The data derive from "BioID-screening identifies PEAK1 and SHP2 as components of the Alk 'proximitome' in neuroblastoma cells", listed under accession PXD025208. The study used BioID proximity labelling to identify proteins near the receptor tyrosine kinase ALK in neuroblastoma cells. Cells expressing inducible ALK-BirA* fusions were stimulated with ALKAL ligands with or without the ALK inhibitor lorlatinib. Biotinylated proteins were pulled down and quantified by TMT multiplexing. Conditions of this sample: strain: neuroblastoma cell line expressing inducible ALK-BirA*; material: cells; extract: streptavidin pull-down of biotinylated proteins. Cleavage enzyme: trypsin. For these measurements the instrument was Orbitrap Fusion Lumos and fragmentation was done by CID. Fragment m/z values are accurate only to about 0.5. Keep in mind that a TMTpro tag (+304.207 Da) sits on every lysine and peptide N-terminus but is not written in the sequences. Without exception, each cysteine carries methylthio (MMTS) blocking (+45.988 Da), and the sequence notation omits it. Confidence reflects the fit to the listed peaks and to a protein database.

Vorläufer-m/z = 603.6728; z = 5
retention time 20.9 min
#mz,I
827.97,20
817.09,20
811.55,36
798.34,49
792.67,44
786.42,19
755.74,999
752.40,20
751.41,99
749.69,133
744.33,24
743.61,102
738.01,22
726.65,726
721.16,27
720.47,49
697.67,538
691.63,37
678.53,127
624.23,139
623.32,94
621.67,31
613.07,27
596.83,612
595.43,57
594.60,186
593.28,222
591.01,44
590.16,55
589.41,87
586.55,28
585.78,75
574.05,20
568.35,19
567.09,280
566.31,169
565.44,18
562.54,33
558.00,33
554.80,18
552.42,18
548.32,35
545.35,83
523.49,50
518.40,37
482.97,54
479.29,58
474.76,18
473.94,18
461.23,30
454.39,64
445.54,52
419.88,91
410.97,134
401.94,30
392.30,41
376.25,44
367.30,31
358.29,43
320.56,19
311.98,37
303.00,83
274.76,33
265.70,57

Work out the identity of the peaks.
755.74 = y(23)+++, 726.65 = y(22)+++, 697.67 = y(21)+++, 566.31 = b(3), 624.23 = y(19)+++ or y(6)-NH3, 678.53 = y(20)+++ or y(14)-H2O++, 751.41 = b(5), 623.32 = b(4), 419.88 = b(6)++, 479.29 = b(2), 392.30 = b(1), 548.32 = b(3)-H2O, 461.23 = b(2)-H2O, 752.40 = b(5) isotope

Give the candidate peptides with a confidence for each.
SSSGQSSGYSQHGSGSGHSSGYGQHGSR, very strong